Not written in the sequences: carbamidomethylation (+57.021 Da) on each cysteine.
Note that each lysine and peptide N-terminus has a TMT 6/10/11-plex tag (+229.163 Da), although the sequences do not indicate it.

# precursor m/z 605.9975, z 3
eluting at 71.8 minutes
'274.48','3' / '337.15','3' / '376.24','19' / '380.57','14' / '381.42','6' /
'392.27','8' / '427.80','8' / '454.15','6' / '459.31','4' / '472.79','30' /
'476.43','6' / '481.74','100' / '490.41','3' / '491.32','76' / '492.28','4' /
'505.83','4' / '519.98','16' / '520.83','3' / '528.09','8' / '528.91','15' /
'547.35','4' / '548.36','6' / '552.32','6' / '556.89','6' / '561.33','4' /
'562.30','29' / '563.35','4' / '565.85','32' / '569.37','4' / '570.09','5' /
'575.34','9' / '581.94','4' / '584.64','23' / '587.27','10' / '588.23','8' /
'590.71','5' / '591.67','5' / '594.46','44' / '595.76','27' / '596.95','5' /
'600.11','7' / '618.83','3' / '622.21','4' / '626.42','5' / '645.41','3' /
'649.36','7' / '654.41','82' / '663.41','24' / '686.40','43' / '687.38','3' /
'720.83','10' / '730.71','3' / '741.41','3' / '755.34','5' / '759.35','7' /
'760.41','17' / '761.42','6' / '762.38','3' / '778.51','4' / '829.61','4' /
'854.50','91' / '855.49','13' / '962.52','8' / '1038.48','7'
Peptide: IEDVPAPST[Formyl]SADK
Posterior probability: 0.80
Also possible: IEDVPAPSTS[Formyl]ADK, probability 0.10
The site of the modification is ambiguous.
Protein: Nuclear autoantigenic sperm protein (NASP, P49321)
Protein positions: 21-33
Protein's organism: Homo sapiens
Measured neutral mass: 1814.971 Da
Fragment matches for the leading candidate: y7^2 481.74, b6 854.50, b11-H2O^2 654.41, y2 491.32, b4 686.40, y9^2 565.85, y7-H2O^2 472.79, y3 562.30, b11^2 663.41, b9^2 584.64, y1 376.24, y5-H2O 760.41, b8^2 519.98, b6 isotope 855.49, b12^2 720.83, b3 587.27, b9-H2O^2 575.34, b6^2 427.80, y7 962.52, y4 649.36, b7^2 476.43, b3-H2O 569.37, y5 778.51, y2 isotope 492.28, y3 isotope 563.35, b4 isotope 687.38

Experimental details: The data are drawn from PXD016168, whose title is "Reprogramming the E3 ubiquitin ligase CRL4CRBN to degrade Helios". This sample is of Homo sapiens origin. Recorded for this sample: run type: fraction series; strain: Jurkat; material: cells; health: T-cell acute lymphoblastic leukemia cell line; time: 4 hours; tmt channels: vehicle (DMSO) x3, ALV1 1 µM, ALV2 1 µM; fraction: 3. Digest: trypsin. Acquisition: CID on Orbitrap Fusion Lumos. MS2 resolution: low (0.5 m/z tolerance).